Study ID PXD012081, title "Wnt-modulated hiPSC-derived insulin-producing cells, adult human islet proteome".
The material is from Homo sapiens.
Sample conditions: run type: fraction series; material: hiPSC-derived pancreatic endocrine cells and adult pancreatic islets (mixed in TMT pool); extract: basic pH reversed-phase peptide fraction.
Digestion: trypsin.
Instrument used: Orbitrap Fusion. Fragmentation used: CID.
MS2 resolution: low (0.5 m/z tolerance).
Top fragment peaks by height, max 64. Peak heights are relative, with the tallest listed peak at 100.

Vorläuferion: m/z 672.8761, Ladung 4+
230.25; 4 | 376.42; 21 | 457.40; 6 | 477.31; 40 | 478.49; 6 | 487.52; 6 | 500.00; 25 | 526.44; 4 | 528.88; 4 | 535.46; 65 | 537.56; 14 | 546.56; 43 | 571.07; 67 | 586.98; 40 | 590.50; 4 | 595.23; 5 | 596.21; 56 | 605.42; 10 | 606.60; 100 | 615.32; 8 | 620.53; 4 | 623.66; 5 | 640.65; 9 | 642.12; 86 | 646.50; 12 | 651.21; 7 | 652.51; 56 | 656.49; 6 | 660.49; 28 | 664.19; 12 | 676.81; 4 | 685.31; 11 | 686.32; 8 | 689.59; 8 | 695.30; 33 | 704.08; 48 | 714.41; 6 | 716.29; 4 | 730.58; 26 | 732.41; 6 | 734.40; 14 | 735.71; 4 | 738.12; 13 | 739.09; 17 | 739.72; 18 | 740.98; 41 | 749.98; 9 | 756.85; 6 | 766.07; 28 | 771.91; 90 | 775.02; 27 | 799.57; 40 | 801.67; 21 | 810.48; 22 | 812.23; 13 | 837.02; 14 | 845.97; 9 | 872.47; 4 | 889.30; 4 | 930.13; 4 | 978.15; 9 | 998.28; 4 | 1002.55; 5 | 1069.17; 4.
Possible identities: {"(+229.16)-NLEPEWAAAASEVK(+229.16)EQTK(+229.16)": "99%"}
Chemical formula: C111[13C]12H197N26[15N]3O37 | Calculated monoisotopic mass: 2687.4739 Da | Intensity explained: 56% | Cleavages seen: 14 of 17 | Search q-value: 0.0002 | Protein: Protein disulfide-isomerase A6 (PDIA6, Q15084) | Location: 195-212 | Taxon: Homo sapiens | Measured neutral mass: 2687.475 Da | Residues whose order the peaks leave open: N1-L2, E3-E5
Ions assigned:
230.25; 4 unknown | 376.42; 21 y1 | 457.40; 6 b2 | 477.31; 40 y2 | 478.49; 6 y2 13C | 487.52; 6 unknown | 500.00; 25 unknown | 526.44; 4 unknown | 528.88; 4 unknown | 535.46; 65 unknown | 537.56; 14 unknown | 546.56; 43 y5^2+ | 571.07; 67 unknown | 586.98; 40 unknown | 590.50; 4 unknown | 595.23; 5 unknown | 596.21; 56 y6^2+ | 605.42; 10 y3 | 606.60; 100 b9^2+ | 615.32; 8 unknown | 620.53; 4 unknown | 623.66; 5 unknown | 640.65; 9 unknown | 642.12; 86 b10^2+ | 646.50; 12 unknown | 651.21; 7 unknown | 652.51; 56 unknown | 656.49; 6 unknown | 660.49; 28 y7^2+ | 664.19; 12 unknown | 676.81; 4 unknown | 685.31; 11 b11^2+ | 686.32; 8 unknown | 689.59; 8 unknown | 695.30; 33 unknown | 704.08; 48 y8^2+ | 714.41; 6 unknown | 716.29; 4 unknown | 730.58; 26 y9-H2O^2+ | 732.41; 6 unknown | 734.40; 14 y4 | 735.71; 4 unknown | 738.12; 13 unknown | 739.09; 17 unknown | 739.72; 18 y9^2+ | 740.98; 41 b12-H2O^2+ | 749.98; 9 b12^2+ | 756.85; 6 unknown | 766.07; 28 y10-H2O^2+ | 771.91; 90 unknown | 775.02; 27 y10^2+ | 799.57; 40 b13^2+ | 801.67; 21 y11-H2O^2+ | 810.48; 22 y11^2+ | 812.23; 13 b5 | 837.02; 14 y12-H2O^2+ | 845.97; 9 y12^2+ | 872.47; 4 unknown | 889.30; 4 unknown | 930.13; 4 y13-H2O^2+ | 978.15; 9 b14^2+ | 998.28; 4 unknown | 1002.55; 5 unknown | 1069.17; 4 unknown.